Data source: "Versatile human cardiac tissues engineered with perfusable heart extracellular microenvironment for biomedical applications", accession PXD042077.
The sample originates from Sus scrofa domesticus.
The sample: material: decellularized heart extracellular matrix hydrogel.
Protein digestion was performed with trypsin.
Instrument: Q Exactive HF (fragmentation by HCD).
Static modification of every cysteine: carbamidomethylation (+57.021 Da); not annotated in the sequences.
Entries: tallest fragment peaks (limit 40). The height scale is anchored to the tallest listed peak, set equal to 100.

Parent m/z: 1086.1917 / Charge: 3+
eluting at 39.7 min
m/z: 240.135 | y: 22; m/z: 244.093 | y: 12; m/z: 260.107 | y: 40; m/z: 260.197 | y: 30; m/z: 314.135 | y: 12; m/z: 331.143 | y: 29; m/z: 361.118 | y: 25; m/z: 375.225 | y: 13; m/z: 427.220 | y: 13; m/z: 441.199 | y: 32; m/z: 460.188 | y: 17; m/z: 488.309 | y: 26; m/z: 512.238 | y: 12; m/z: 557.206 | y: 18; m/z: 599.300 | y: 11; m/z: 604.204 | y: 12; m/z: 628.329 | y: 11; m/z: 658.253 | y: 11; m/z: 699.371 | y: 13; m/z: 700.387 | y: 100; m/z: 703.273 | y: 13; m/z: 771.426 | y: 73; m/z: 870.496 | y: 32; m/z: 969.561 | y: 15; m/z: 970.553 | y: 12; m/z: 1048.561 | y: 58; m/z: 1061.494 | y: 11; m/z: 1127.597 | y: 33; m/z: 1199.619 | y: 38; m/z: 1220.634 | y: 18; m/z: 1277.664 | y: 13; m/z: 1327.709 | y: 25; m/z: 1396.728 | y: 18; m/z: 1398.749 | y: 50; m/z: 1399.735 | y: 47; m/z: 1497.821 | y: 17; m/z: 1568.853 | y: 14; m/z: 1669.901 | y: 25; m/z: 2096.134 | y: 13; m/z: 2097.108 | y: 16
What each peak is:
- 260.197: y2 +LK
- 375.225: y3 +D
- 488.309: y4 +L
- 700.387: y6 +PD
- 771.426: y7 +A
- 870.496: y8 +V
- 969.561: y9 +V
- 1199.619: y11 +DD
- 1327.709: y12 +K
- 1398.749: y13 +A
- 1497.821: y14 +V
- 1568.853: y15 +A
- 1669.901: y16 +T
- 2096.134: y20
- 1048.561: y20++
- 1127.597: y22++ +GT
- 1220.634: y24++ +GE
- 260.107: b2 +VC
- 331.143: b3 +A
- 460.188: b4 +E
- 703.273: b6 +NE
- 557.206: b5-NH3
- 244.093: int(EN)
- 314.135: int(PSE)
- 361.118: int(CAE)
- 427.220: int(PSEI)
- 441.199: int(PDLD)
- 599.300: int(PSEITA)
Proposed sequence: VCAENENGEGTPSEITAVAKDDVVAPDLDLK (prob. 0.99)
Modified residues: only the fixed ones | Calculated mass: 3255.5453 Da | Share of listed intensity explained: 80% | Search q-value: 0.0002 | Measured neutral mass: 3255.553 Da | Order taken from the database: V1-C2, N5-E6, G8-E9, G10-T11, P12-I15, P26-D27, L30-K31